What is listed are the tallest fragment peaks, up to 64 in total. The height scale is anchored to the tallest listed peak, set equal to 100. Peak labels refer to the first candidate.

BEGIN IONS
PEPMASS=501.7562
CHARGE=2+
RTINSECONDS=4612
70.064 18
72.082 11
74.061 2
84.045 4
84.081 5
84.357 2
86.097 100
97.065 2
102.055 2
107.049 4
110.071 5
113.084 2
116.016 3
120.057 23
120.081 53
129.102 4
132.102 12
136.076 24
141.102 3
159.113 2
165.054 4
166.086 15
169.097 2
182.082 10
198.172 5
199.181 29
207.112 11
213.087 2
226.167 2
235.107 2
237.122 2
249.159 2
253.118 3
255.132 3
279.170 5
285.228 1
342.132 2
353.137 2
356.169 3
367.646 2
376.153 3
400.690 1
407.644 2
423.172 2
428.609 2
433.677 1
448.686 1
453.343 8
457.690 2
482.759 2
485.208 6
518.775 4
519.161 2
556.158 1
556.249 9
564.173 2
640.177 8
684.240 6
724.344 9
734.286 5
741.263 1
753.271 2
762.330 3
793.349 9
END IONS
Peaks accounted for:
ion	m/z
y(1) +L	132.10
y(2) +F	279.17
b(3) +FAH	356.17
b(4) +E	485.21
b(5) +A	556.25
b(7) +PA	724.34
int. AP-CO	141.10
int. AP	169.10
imm. P	70.06
imm. E-H2O	84.05
imm. L/I	86.10
imm. E	102.06
imm. H	110.07
imm. F	120.08
Candidate peptides: {"FAHEAPAFL": 0.98}
Formula: C49H67N11O12
Calculated mass: 1001.4971 Da
Intensity explained: 49%
Backbone bonds with an ion: 5 of 8
Species: Homo sapiens
Precursor neutral mass: 1001.498 Da

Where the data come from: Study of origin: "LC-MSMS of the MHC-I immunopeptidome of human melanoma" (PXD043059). Sample: Homo sapiens. Experimental condition: extract: MHC class I immunoprecipitated peptides. Enzyme: none (no digestion step). Which instrument? orbitrap.